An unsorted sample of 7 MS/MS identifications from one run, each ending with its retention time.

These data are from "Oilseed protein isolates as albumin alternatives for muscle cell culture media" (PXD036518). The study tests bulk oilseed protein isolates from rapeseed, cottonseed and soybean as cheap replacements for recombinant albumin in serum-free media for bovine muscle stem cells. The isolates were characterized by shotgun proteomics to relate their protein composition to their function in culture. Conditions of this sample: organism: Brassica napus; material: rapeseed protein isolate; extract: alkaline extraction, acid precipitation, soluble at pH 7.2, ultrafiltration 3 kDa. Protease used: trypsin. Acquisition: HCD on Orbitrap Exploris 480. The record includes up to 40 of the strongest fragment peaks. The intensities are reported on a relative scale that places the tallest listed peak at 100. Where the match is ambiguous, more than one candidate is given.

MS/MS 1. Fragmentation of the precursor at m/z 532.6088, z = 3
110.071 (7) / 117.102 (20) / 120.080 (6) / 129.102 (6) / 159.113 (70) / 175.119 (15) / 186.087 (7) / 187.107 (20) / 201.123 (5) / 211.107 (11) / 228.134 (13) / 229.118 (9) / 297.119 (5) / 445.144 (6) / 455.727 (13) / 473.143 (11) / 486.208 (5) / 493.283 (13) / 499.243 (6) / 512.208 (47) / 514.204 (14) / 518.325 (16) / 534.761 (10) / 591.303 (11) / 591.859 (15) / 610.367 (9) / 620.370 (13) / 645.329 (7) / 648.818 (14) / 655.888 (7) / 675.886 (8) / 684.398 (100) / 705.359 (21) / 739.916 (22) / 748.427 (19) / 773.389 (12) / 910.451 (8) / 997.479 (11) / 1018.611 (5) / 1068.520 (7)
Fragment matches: 175.119 = y1 +R, 645.329 = y5, 773.389 = y6 +Q, 910.451 = y7 +H, 455.727 = y7^2, 997.479 = y8 +S, 499.243 = y8^2, 1068.520 = y9 +A, 534.761 = y9^2, 591.303 = y10^2 +L, 648.818 = y11^2 +D, 705.359 = y12^2 +L, 187.107 = b2 +SV, 159.113 = a2, 110.071 = imm(H)
Rank 1: SVLDLASHQNQLDR
Confidence in the match: very high, 99%
Elution time: 42.6 minutes

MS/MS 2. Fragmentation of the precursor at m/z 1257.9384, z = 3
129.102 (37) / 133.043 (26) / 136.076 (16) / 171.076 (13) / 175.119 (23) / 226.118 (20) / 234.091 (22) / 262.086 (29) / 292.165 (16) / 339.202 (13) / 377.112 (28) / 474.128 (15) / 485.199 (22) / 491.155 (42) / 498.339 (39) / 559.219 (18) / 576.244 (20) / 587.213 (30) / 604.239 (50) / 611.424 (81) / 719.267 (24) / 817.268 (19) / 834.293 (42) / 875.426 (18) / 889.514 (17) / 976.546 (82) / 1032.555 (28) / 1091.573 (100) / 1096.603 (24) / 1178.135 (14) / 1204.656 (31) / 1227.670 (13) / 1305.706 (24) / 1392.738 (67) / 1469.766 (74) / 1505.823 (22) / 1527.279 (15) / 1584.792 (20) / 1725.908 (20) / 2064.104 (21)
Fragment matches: 175.119 = y1 +R, 498.339 = y4 +PIL, 611.424 = y5 +L, 889.514 = y7 +YD, 976.546 = y8 +S, 1091.573 = y9 +N(deam), 1204.656 = y10 +L, 1305.706 = y11 +T, 1392.738 = y12 +S, 1505.823 = y13 +I, 1725.908 = y15 +GY, 2064.104 = y18 +PQL, 1032.555 = y18^2, 1096.603 = y19^2 +K, 1178.135 = y20^2 +Y, 1227.670 = y21^2 +V, 1469.766 = y26^2, 1527.279 = y27^2 +D, 1584.792 = y28^2 +D, 262.086 = b2 +C(cam)T, 377.112 = b3 +D, 491.155 = b4 +N, 604.239 = b5 +L, 719.267 = b6 +D, 834.293 = b7 +D, 474.128 = b4-NH3, 587.213 = b5-NH3, 817.268 = b7-NH3, 133.043 = a1, 234.091 = a2, 576.244 = a5, 226.118 = internal PQ, 292.165 = internal YK, 339.202 = internal PQL, 485.199 = internal PSNAD, 136.076 = imm(Y)
Rank 1: C(cam)TDNLDDPSNADVYKPQLGYISTLN(deam)SYDLPILR
Confidence in the match: very high, 99%
Elution time: 65.3 minutes

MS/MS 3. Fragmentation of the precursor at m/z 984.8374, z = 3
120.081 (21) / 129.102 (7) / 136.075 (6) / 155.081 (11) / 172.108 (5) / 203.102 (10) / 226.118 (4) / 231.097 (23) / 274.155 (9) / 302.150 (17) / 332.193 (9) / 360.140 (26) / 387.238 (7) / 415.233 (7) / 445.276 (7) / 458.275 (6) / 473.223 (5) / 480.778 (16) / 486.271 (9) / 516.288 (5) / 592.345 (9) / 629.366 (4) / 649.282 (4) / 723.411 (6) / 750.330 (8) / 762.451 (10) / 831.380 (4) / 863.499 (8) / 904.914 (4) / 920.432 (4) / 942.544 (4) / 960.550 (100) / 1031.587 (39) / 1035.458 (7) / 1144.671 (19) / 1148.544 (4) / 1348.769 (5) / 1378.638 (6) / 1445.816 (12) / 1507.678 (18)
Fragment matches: 332.193 = y4, 445.276 = y5 +L, 592.345 = y6 +F, 762.451 = y8 +GL, 863.499 = y9 +T, 960.550 = y10 +P, 480.778 = y10^2, 1031.587 = y11 +A, 1144.671 = y12 +L, 1348.769 = y14 +GF, 1445.816 = y15 +P, 723.411 = y15^2, 231.097 = b2 +TE, 360.140 = b3 +E, 473.223 = b4 +I, 1378.638 = b12, 1507.678 = b13 +E, 831.380 = b15^2 +PG, 904.914 = b16^2 +F, 129.102 = y1-H2O, 942.544 = y10-H2O, 203.102 = a2, 155.081 = internal PG, 302.150 = internal PGF, 415.233 = internal PGFL, 486.271 = internal PGFLA, 629.366 = internal PTGLFL, 120.081 = imm(F)
Rank 1: TEEIN(deam)GITKDFEEPGFLAPTGLFLGGAK
Confidence in the match: high, 85%
Close rivals: another sequence or form [very low, 15%]
Elution time: 66.1 minutes

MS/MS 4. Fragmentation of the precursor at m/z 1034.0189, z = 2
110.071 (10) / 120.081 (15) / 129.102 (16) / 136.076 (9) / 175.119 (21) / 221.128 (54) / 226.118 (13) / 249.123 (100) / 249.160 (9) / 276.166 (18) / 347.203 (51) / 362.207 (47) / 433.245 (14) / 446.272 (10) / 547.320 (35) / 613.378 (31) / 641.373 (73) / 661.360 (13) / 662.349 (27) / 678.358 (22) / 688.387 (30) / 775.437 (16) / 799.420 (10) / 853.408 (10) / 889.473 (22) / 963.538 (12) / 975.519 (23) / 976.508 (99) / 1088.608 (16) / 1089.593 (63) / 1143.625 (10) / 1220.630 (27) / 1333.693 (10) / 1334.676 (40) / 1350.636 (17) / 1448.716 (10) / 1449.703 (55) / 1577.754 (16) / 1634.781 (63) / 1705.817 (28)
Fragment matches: 175.119 = y1 +R, 276.166 = y2 +T, 347.203 = y3 +A, 446.272 = y4 +V, 547.320 = y5 +T, 662.349 = y6 +N(deam), 775.437 = y7 +I, 889.473 = y8 +N, 976.508 = y9 +S, 1089.593 = y10 +L, 1220.630 = y11 +M, 1334.676 = y12 +N, 1449.703 = y13 +D, 1577.754 = y14 +Q, 1634.781 = y15 +G, 1705.817 = y16 +A, 853.408 = y16^2, 249.123 = b2 +TF, 362.207 = b3 +L, 433.245 = b4 +A, 221.128 = a2, 120.081 = imm(F)
Rank 1: TFLAGQDNMLSNIN(deam)TVATR
Confidence in the match: high, 85%
Close rivals: another sequence or form [very low, 15%]
Elution time: 57.7 minutes

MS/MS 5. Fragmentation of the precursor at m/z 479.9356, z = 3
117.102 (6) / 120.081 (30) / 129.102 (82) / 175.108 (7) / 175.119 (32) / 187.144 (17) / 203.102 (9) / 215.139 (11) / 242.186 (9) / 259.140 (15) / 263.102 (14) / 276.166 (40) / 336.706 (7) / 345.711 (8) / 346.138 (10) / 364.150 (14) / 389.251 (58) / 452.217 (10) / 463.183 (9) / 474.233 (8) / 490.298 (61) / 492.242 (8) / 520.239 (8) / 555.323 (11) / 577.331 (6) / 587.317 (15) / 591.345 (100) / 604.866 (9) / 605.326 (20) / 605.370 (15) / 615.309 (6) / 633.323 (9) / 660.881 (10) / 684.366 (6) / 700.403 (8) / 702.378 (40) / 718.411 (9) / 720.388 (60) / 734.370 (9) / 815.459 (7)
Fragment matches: 175.119 = y1 +R, 276.166 = y2 +T, 490.298 = y4 +TL, 591.345 = y5 +T, 720.388 = y6 +E, 242.186 = b2 +IK, 389.251 = b3 +F, 605.326 = b5 +N(deam)T, 718.411 = b6 +L, 259.140 = y2-NH3, 702.378 = y6-H2O, 815.459 = y7-H2O, 587.317 = b5-H2O, 700.403 = b6-H2O, 577.331 = a5, 175.108 = internal TT-CO, 187.144 = internal TL-CO, 203.102 = internal TT, 215.139 = internal TL, 263.102 = internal FN(deam), 346.138 = internal FN(deam)T-H2O, 364.150 = internal FN(deam)T, 492.242 = internal KFN(deam)T, 120.081 = imm(F)
Rank 1: IKFN(deam)TLETTLTR
Confidence in the match: high, 95%
Elution time: 47.4 minutes

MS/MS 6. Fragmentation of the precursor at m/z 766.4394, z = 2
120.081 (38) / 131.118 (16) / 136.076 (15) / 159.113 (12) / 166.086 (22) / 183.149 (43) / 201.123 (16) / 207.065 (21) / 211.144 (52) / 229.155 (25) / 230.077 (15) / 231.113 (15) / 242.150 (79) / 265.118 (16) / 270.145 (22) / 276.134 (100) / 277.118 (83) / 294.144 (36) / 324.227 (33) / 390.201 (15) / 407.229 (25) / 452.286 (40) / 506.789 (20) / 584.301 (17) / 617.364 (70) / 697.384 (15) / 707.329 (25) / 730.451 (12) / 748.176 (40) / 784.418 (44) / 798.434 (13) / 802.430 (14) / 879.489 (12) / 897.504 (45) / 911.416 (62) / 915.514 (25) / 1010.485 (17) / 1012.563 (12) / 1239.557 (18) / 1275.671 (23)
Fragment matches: 166.086 = y1 +F, 294.144 = y2 +Q, 407.229 = y3 +L, 617.364 = y5 +PI, 730.451 = y6 +L, 201.123 = b2 +VT, 802.430 = b8, 915.514 = b9 +L, 1012.563 = b10 +P, 276.134 = y2-H2O, 277.118 = y2-NH3, 390.201 = y3-NH3, 270.145 = b3-H2O, 784.418 = b8-H2O, 897.504 = b9-H2O, 324.227 = internal LPI, 452.286 = internal PILQ, 120.081 = imm(F)
Rank 1: VTSVNSLTLPILQF
Confidence in the match: very high, 99%
Elution time: 71.6 minutes

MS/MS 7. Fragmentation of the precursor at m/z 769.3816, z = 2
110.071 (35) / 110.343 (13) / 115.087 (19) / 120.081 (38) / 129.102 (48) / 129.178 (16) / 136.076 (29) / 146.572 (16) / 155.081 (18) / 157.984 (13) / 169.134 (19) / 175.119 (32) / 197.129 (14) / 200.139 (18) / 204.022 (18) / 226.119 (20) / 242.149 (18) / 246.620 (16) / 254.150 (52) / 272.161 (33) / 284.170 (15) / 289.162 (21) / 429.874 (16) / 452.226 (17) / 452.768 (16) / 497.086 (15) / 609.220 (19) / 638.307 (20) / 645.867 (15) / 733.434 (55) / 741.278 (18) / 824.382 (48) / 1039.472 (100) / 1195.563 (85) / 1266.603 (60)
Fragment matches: 175.119 = y1 +R, 289.162 = y2 +N, 452.226 = y3 +Y, 638.307 = y4 +W, 824.382 = y5 +W, 1039.472 = y7 +SQ, 1195.563 = y9 +GV, 1266.603 = y10 +A, 272.161 = b3 +ASL, 254.150 = b3-H2O, 242.149 = internal LAG, 136.076 = imm(Y)
Rank 1: ASLAGVSQWWYNR
Confidence in the match: very high, 99%
Elution time: 54.9 minutes